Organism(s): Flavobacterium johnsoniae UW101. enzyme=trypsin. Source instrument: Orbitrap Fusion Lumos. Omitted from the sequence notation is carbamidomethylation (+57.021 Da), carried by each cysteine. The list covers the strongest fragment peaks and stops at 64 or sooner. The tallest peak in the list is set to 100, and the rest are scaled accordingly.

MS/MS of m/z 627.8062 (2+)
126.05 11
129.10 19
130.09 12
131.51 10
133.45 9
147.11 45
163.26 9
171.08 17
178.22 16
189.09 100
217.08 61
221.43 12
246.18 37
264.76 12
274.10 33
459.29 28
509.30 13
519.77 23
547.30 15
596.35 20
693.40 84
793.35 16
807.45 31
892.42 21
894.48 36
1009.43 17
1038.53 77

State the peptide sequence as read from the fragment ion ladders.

The precursor's neutral mass is 1253.598 Da, given m/z 627.8062 and charge 2+.

y series read C-terminus first; origin at water plus a proton (19.018):
y1 147.11: +128.09 = K
y2 246.18: +99.07 = V
y4 459.29: +213.11 = a gap that could be G + R, or N + V
y5 596.35: +137.06 = H
y6 693.40: +97.05 = P
y7 807.45: +114.05 = N
y8 894.48: +87.03 = S
y10 1038.53: +144.05 = a gap that could be G + S
Gap between the last y ion and the whole peptide (MH+): 216.08 = a gap that could be D + T, or E + S

Take a proton (1.007) as the start and read the b series from the N-terminus:
b2 217.08: +216.07 = a gap that could be D + T, or E + S
b3 274.10: +57.02 = G
b? 1009.43: +735.33 = an unresolved gap
Remainder from the last b ion to MH+ minus water: 227.16 = a gap that could be K + V

From b 274.10, y 894.48 and the neutral mass: 87.03 = S

These singly charged ions give only part of the sequence: (216.07 Da)GSSNPH(213.11 Da)VK.

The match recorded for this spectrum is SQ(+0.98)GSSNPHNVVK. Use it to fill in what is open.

216.07 = SQ(+0.98) (calculated 216.075)
213.11 = NV (calculated 213.111)
Total: 1253.600 Da calculated, 1253.598 Da from the precursor.

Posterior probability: 98%
Annotated peaks:
129.10 y1-H2O+
130.09 y1-NH3+
147.11 y1+
189.09 a2+
217.08 b2+
246.18 y2+
274.10 b3+
459.29 y4+
519.77 y10++
547.30 PHNVV internal
596.35 y5+
693.40 y6+
807.45 y7+
894.48 y8+
1009.43 b10+
1038.53 y10+